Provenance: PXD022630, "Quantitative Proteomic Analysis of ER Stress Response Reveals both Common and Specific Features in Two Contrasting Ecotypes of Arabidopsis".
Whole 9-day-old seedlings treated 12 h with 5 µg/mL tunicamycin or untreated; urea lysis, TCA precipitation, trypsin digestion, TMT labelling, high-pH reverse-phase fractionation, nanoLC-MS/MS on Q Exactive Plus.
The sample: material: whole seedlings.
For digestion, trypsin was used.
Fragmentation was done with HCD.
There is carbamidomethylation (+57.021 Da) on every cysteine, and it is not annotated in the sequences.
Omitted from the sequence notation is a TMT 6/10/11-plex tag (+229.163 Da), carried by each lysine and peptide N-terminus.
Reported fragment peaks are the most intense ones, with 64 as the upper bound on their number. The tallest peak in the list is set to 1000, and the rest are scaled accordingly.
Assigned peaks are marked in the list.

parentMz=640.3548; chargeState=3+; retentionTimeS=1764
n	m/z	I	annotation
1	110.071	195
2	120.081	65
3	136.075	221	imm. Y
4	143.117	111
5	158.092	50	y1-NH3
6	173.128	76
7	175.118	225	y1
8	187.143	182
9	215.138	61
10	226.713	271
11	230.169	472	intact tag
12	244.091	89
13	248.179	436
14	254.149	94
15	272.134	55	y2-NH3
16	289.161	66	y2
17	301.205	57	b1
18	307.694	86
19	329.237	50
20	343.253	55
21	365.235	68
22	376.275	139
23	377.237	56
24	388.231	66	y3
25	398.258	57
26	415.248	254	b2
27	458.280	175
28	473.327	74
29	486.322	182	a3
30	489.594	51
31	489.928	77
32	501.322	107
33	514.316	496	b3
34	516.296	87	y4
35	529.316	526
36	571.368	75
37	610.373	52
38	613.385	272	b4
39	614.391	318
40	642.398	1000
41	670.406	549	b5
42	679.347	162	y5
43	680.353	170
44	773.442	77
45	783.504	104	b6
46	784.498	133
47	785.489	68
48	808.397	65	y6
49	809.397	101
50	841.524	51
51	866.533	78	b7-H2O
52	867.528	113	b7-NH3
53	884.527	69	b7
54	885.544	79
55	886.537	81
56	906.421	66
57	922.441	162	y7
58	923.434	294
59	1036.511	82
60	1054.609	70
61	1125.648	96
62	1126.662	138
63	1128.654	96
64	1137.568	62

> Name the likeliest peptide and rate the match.
ANVVGITINEYQVNR (99%)